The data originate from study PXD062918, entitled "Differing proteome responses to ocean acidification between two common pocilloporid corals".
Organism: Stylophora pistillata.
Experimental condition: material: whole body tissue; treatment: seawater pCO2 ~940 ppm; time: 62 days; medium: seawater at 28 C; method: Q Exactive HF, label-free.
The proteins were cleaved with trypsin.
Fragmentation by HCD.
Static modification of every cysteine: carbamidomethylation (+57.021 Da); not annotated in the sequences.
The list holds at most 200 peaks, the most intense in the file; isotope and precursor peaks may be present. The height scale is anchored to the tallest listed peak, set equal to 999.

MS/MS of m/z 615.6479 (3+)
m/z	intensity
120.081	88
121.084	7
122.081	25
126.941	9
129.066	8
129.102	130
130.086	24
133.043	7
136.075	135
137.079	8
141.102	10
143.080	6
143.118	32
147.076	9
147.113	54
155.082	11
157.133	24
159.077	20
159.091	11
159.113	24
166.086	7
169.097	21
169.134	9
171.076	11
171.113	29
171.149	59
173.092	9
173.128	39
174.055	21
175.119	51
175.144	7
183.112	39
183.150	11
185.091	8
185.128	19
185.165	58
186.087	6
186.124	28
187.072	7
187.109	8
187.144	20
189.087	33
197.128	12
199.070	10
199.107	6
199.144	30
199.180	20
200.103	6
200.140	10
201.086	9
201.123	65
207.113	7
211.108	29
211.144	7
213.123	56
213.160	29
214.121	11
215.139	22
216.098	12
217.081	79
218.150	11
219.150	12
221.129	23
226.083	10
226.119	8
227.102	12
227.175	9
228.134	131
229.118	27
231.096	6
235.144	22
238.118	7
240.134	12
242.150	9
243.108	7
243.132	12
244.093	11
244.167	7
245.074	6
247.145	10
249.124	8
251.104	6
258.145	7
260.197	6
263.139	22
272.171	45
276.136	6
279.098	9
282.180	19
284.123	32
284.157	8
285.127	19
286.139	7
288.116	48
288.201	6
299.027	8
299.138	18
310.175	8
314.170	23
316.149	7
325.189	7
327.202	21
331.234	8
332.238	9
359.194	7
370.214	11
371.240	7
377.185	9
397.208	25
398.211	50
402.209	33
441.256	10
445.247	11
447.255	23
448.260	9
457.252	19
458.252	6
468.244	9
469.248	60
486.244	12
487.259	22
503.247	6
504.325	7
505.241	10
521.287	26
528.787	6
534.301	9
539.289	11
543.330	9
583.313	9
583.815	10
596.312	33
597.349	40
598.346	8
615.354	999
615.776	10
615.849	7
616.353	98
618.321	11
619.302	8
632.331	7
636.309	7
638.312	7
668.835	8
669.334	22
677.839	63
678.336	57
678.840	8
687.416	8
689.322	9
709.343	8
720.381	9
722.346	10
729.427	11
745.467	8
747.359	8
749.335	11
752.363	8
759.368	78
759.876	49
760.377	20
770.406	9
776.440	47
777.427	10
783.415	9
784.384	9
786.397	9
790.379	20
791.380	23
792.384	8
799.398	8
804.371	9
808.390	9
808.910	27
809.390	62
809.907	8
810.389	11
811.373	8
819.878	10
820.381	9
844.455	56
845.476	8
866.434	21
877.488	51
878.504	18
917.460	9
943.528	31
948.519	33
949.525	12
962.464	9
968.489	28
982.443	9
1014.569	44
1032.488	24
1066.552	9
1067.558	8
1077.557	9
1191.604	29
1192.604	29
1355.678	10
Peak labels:
mz,ion
175.119,y1 +R
272.171,y2 +P
371.240,y3 +V
186.124,y3^2
534.301,y4 +Y
776.440,y7 +GGK
877.488,y8 +T
948.519,y9 +A
1077.557,y10 +E
539.289,y10^2
1191.604,y11 +N
596.312,y11^2
677.839,y12^2 +Y
759.368,y13^2 +Y
808.910,y14^2 +V
228.134,b2 +IN
327.202,b3 +V
668.835,y12-H2O^2
669.334,y12-NH3^2
211.108,b2-NH3
310.175,b3-NH3
636.309,b5-NH3
200.140,a2
216.098,int. TGG
136.075,imm Y
137.079,imm Y isotope
678.336,y12^2 isotope
678.840,y12^2 2nd isotope
759.876,y13^2 isotope
760.377,y13^2 2nd isotope
949.525,y9 isotope
1192.604,y11 isotope
Proposed peptides:
#1 INVYYNEATGGKYVPR isolated at M+1 [80%]
#2 IDVYYNEATGGKYVPR [10%]